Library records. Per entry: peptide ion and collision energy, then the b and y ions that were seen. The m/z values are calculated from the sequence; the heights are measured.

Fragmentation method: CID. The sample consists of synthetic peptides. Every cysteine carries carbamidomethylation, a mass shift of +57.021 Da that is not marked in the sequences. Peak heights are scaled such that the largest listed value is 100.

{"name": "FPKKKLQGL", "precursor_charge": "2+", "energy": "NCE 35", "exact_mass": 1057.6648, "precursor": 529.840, "mz_array": [189.123,245.128,251.163,315.210,317.182,343.732,373.223,407.779,430.266,435.782,456.305,464.292,501.318,558.361,629.413,686.456,742.497,814.551,870.556,911.604,927.577], "intensity_array": [1,7,1,1,2,1,7,86,4,23,100,26,4,14,3,33,5,24,2,4,2], "assignment": ["y2","b2","b4^2","b5^2","y3","y6^2","b3","y7^2","y4","b7^2","y8^2","b8^2","b4","y5","b5","y6","b6","y7","b7","y8","b8"]}

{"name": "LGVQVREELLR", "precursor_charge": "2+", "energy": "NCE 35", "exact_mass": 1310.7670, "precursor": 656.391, "mz_array": [270.181,288.203,327.208,330.190,398.240,401.287,408.240,456.251,457.775,497.308,512.793,521.804,530.330,599.849,659.372,782.452,815.473,911.495,914.542,1024.579,1042.600,1137.663,1141.669,1198.690], "intensity_array": [7,9,1,2,9,58,2,2,9,6,16,7,50,27,9,31,2,82,3,55,2,100,1,2], "assignment": ["b3","y2","b6^2","y5^2","b4","y3","y6^2","b8^2","y7^2","b5","b9^2","y8^2","y4","y10^2","y5","b7","y6","b8","y7","b9","y8","b10","y9","y10"]}

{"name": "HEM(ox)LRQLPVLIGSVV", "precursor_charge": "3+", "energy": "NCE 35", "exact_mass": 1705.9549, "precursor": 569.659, "mz_array": [217.155,267.109,304.187,342.168,361.208,406.198,414.144,462.740,474.292,511.266,527.228,560.800,587.376,617.342,673.884,683.329,686.445,702.395,720.934,745.911,783.497,785.455,795.445,811.388,896.582,924.472,1021.525,1024.640], "intensity_array": [3,1,1,2,7,1,2,8,12,55,6,33,5,23,55,2,1,11,2,29,3,1,100,1,2,2,2,2], "assignment": ["y2","b2","y3","b5^2","y4","b6^2","b3","b7^2","y5","b8^2","b4","b9^2","y6","b10^2","b11^2","b5","y7","b12^2","y13^2","b13^2","y8","y14^2","b14^2","b6","y9","b7","b8","y10"]}

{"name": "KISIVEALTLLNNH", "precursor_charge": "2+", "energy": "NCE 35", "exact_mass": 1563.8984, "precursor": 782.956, "mz_array": [242.186,270.120,329.218,371.229,384.163,442.302,448.253,478.295,497.247,541.371,562.309,591.379,610.331,618.851,648.400,662.367,670.413,705.422,711.378,718.909,741.451,824.462,854.535,895.500,955.582,1024.542,1068.666,1123.611,1181.750,1236.695,1295.793,1323.727,1409.836,1436.811], "intensity_array": [5,10,3,1,32,14,1,4,60,28,1,1,51,1,6,1,31,5,100,3,39,60,75,67,40,93,63,75,54,15,16,68,25,16], "assignment": ["b2","y2","b3","b7^2","y3","b4","y8^2","b9^2","y4","b5","y10^2","b11^2","y5","y11^2","b12^2","y12^2","b6","b13^2","y6","y13^2","b7","y7","b8","y8","b9","y9","b10","y10","b11","y11","b12","y12","b13","y13"]}

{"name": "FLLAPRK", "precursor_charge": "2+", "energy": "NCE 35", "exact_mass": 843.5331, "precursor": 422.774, "mz_array": [147.113,236.156,261.160,292.698,303.214,349.240,374.244,400.267,445.281,471.304,542.334,584.388,697.472,698.435], "intensity_array": [1,1,36,16,1,12,10,23,2,32,1,100,2,2], "assignment": ["y1","y4^2","b2","y5^2","y2","y6^2","b3","y3","b4","y4","b5","y5","y6","b6"]}

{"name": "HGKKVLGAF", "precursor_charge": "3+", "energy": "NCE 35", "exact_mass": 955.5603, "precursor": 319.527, "mz_array": [162.095,166.086,195.088,226.142,237.123,275.677,294.145,323.183,332.219,360.729,381.747,396.248,407.229,410.258,451.278,506.297,550.346,634.392,663.430], "intensity_array": [1,21,1,1,1,1,1,1,5,3,1,100,1,1,1,1,1,1,1], "assignment": ["b3^2","y1","b2","b4^2","y2","b5^2","y3","b3","b6^2","b7^2","y7^2","b8^2","y4","y8^2","b4","y5","b5","y6","b6"]}

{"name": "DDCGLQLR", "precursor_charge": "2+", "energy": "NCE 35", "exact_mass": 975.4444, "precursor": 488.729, "mz_array": [175.119,231.061,265.176,288.203,373.703,391.092,416.262,431.216,448.113,529.346,561.197,586.367,689.256,746.398,802.340,861.425], "intensity_array": [12,10,1,40,100,33,77,6,8,16,46,68,21,31,19,1], "assignment": ["y1","b2","y4^2","y2","y6^2","b3","y3","y7^2","b4","y4","b5","y5","b6","y6","b7","y7"]}

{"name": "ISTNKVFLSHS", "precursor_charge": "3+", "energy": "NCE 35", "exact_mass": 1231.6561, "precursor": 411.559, "mz_array": [122.058,201.123,222.116,243.109,272.658,295.650,302.171,322.192,330.141,345.184,395.727,409.232,416.214,443.225,452.269,466.253,516.777,544.309,560.293,564.314,590.293,643.377,689.362,790.446,817.457,903.530,931.500,990.562], "intensity_array": [1,9,1,1,1,3,1,3,5,3,7,1,1,9,1,4,84,3,100,1,12,4,2,1,1,1,1,1], "assignment": ["y2^2","b2","y4^2","y2","b5^2","y5^2","b3","b6^2","y3","y6^2","b7^2","y7^2","b4","y4","b8^2","y8^2","y9^2","b5","y10^2","b10^2","y5","b6","y6","b7","y7","b8","y8","b9"]}

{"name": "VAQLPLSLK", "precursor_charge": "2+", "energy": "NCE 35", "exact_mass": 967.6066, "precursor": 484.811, "mz_array": [147.113,171.113,260.197,279.186,299.171,347.229,399.758,412.255,435.276,460.313,509.308,557.366,622.392,670.450,709.424,798.508,822.508,869.545], "intensity_array": [1,18,2,9,38,8,100,32,18,2,1,86,4,81,3,74,5,10], "assignment": ["y1","b2","y2","y5^2","b3","y3","y7^2","b4","y8^2","y4","b5","y5","b6","y6","b7","y7","b8","y8"]}

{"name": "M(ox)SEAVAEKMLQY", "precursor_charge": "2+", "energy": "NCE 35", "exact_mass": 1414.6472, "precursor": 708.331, "mz_array": [235.075,310.140,364.117,406.205,423.224,435.154,491.257,497.223,534.223,553.765,554.264,591.297,605.260,617.794,634.813,682.359,734.303,811.402,862.398,882.439,981.507,993.438,1052.544,1106.522,1181.587,1234.581,1268.619], "intensity_array": [5,15,8,1,7,16,5,5,29,21,21,3,21,100,4,31,21,22,6,48,13,17,8,49,3,5,1], "assignment": ["b2","y2","b3","y6^2","y3","b4","y8^2","b9^2","b5","b10^2","y4","y10^2","b6","b11^2","y11^2","y5","b7","y6","b8","y7","y8","b9","y9","b10","y10","b11","y11"]}